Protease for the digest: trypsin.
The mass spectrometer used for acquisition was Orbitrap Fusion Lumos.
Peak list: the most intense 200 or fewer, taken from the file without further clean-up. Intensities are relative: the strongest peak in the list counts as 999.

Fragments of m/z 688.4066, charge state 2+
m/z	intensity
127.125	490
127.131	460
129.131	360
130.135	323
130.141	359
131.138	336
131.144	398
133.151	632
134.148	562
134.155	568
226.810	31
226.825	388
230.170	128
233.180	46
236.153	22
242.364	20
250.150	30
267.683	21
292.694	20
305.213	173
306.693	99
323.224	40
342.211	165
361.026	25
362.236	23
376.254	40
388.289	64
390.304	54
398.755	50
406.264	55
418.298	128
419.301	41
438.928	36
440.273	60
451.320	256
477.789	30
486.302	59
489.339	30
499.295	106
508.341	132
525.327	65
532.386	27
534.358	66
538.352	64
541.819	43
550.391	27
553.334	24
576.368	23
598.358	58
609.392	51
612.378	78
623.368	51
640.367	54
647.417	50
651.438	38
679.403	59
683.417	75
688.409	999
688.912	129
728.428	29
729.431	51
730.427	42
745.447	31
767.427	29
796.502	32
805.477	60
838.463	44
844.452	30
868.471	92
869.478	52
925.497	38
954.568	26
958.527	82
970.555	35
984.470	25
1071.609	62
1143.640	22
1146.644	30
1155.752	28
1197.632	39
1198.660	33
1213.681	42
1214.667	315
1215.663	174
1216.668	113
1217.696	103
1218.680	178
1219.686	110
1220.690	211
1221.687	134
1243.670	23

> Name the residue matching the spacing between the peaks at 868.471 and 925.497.
The step is 57.026; glycine (G) has residue mass 57.021 and matches it.

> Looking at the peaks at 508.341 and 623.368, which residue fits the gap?
Measured gap 115.027 versus residue mass 115.027: a match to aspartate (D).

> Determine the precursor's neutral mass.
1374.799 Da, where the mass equals 2 times (m/z − 1.00728).

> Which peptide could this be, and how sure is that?
(+304.21)-TFSIDGK(+304.21)
Reliability: 95%

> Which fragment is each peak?
- 451.320: y1
- 508.341: y2
- 623.368: y3
- 970.555: y6
- 406.264: b1
- 553.334: b2
- 640.367: b3
- 868.471: b5
- 925.497: b6
- 805.477: y5-H2O
- 525.327: a2
- 612.378: a3
- 679.403: parent-H2O++
- 688.409: parent++
- 305.213: cleaved tag
- 127.125: reporter ion
- 127.131: reporter ion
- 129.131: reporter ion
- 130.135: reporter ion
- 130.141: reporter ion
- 131.138: reporter ion
- 131.144: reporter ion
- 133.151: reporter ion
- 134.148: reporter ion
- 134.155: reporter ion
- 688.912: parent++ isotope
- 869.478: b5 isotope

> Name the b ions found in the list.
b1, b2, b3, b5 and b6.

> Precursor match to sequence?
From the calculated m/z, 688.4075, an error of -1.3 ppm follows.

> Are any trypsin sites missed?
None.